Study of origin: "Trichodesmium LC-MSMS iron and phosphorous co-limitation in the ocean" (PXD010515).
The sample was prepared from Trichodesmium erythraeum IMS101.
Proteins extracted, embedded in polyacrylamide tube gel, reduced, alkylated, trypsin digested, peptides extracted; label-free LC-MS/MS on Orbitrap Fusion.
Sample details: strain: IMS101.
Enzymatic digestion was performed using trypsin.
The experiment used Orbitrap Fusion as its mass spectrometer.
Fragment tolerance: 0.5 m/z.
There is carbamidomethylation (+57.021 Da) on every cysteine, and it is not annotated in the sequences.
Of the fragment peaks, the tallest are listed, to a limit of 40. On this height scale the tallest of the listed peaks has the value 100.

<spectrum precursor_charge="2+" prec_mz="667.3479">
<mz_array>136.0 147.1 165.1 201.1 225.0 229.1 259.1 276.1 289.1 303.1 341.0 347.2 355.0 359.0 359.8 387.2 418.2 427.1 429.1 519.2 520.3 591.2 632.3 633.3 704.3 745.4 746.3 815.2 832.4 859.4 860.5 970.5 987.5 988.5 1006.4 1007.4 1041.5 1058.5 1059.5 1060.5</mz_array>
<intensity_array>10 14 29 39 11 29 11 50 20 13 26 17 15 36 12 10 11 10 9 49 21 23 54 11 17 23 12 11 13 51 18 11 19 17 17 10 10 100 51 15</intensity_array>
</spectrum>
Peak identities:
1058.5,y10
632.3,y6
1059.5,y10+i
859.4,y8
276.1,b2
519.2,y5
745.4,y7
520.3,y5+i
289.1,y3
987.5,y9
860.5,y8+i
347.2,b3
746.3,y7+i
633.3,y6+i
418.2,y4
259.1,b2-NH3
970.5,y9-NH3
1041.5,y10-NH3
Best candidate: FQAQNLITEGGR
Est. probability: 99%
Lower-ranked matches: none in contention
Modifications: none | Theoretical neutral mass: 1332.6786 Da | Backbone bonds with an ion: 8 of 11 | Species: Trichodesmium erythraeum | Measured neutral mass: 1332.681 Da